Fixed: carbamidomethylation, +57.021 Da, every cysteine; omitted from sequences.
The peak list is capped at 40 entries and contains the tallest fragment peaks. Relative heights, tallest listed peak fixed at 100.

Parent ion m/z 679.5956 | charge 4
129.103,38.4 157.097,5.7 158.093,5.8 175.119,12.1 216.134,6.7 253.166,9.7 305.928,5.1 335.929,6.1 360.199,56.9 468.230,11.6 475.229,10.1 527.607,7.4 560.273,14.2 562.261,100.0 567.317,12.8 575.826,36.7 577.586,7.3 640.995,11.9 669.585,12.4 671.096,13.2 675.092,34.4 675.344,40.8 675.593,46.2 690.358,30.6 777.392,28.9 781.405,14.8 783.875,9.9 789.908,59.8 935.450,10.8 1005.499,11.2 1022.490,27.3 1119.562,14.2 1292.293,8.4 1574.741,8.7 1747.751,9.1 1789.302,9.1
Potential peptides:
1. LRRVQRPEDASGGSSPSGTSKSDANR [0.90]
Theoretical neutral mass: 2714.3444 Da
Precursor error: +3.3 ppm
Source protein: Ena/VASP-like protein (EVL, Q9UI08)
Position in protein: 232-257
Organism: Homo sapiens
Observed mass: 2714.353 Da
Annotation: 158.093 -> y1-NH3; 175.119 -> y1; 216.134 -> int(SK); 253.166 -> b2-NH3; 360.199 -> y3; 468.230 -> y9^2; 475.229 -> y4; 560.273 -> y11^2; 562.261 -> y5; 567.317 -> b9-NH3^2; 575.826 -> b9^2; 675.092 -> p-H2O^4; 675.344 -> p-NH3^4; 675.593 -> p-NH3^4 M+1; 690.358 -> y6; 777.392 -> y7; 789.908 -> b15-H2O^2; 935.450 -> y9; 1022.490 -> y10

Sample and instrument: The material is from Homo sapiens. Digest: trypsin. The experiment used HCD for fragmentation.